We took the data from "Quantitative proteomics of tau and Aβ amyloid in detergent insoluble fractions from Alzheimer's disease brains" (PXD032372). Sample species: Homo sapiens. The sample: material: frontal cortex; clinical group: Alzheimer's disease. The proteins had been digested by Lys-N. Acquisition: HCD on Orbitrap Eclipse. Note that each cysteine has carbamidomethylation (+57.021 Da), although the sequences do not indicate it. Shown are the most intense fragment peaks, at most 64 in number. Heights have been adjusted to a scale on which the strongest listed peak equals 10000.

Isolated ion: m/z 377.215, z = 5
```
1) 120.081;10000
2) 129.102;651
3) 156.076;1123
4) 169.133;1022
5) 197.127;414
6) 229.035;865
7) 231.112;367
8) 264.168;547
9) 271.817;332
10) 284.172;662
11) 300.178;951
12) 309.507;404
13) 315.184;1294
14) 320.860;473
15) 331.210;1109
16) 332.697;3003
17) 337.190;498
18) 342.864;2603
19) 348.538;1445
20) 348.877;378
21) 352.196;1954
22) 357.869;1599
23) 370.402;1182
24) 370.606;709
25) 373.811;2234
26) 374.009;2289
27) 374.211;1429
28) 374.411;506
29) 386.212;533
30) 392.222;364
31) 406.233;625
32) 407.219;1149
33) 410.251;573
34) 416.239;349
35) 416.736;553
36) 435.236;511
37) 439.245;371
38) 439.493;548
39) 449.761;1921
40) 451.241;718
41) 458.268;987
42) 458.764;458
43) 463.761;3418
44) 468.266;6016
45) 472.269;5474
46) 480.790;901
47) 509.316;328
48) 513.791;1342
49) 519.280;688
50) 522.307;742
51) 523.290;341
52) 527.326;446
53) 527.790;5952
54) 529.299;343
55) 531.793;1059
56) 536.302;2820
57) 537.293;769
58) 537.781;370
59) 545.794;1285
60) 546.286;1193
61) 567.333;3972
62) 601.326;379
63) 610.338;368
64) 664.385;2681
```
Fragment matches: imm. F 120.08 | y(4)+ 468.27 | b(10)-NH3++ 527.79 | b(9)++ 472.27 | y(5)+ 567.33 | b(9)-NH3++ 463.76 | y(6)++ 332.70 | b(10)++ 536.30 | y(6)+ 664.39 | precursor-NH3^5 13C 374.01 | precursor-NH3^5 373.81 | b(10)+++ 357.87 | precursor-NH3^5 13C2 374.21 | b(9)+++ 315.18 | b(8)-NH3++ 407.22 | y(1)+ 156.08 | internal PV-CO 169.13 | y(4)-NH3+ 451.24 | y(5)++ 284.17 | y(7)++ 406.23 | internal PVGR 410.25 | precursor-NH3^5 13C3 374.41 | internal PV 197.13 | b(11)-NH3++ 601.33 | b(12)+++ 439.25 | internal PVGRV 509.32
Candidate sequences:
1) KSRSSRAGLQFPVGRVH, probability 0.90
PTMs: none; Formula: C81H136N30O22; Matched intensity: 66%; Precursor neutral mass: 1881.039 Da; Residues the ladder does not order: K1-L9, G14-V16